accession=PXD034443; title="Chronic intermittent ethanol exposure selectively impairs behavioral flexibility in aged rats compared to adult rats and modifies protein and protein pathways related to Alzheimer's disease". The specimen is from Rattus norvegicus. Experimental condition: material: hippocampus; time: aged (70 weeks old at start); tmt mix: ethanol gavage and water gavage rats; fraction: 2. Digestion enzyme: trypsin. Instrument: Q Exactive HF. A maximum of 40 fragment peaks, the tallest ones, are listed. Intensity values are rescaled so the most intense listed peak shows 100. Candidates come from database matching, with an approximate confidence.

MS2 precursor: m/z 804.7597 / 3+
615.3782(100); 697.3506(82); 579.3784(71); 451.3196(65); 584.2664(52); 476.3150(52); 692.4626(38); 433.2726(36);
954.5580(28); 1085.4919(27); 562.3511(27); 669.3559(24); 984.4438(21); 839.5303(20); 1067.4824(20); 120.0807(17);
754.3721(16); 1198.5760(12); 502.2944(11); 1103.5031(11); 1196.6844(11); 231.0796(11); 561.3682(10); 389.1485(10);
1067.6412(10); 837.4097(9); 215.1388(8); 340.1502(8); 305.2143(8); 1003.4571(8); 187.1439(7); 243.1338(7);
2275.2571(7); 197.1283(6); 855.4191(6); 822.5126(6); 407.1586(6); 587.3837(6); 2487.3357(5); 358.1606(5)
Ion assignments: 120.0807: imm. F; 187.1439: internal TI-CO; 197.1283: internal TI-H2O; 215.1388: internal TI; 243.1338: internal IE; 305.2143: whole tag; 340.1502: internal EID-H2O; 358.1606: internal EID; 407.1586: internal GTM(+15.99)T; 433.2726: b1; 451.3196: y1; 561.3682: y2-H2O; 562.3511: y2-NH3; 579.3784: y2; 584.2664: b2; 669.3559: a3; 692.4626: y3; 697.3506: b3; 754.3721: b4; 837.4097: b5-H2O; 839.5303: y4; 855.4191: b5; 954.5580: y5; 984.4438: b6-H2O; 1067.6412: y6; 1085.4919: b7-H2O; 1103.5031: b7; 1196.6844: y7; 1198.5760: b8-H2O
Call: (+304.21)-QC(+47.98)IGTM(+15.99)TIEIDFLQK(+304.21), probability 0.90
Mods: a TMTpro tag on the N-terminus, trioxidation on C2, oxidation on M6 and a TMTpro tag on K15
Chemical formula: C92[13C]14H176N20[15N]4O34S2
Theoretical neutral mass: 2411.2573 Da
Precursor mass error: -0.0 ppm
Matched intensity: 73%
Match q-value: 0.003
Measured neutral mass: 2411.257 Da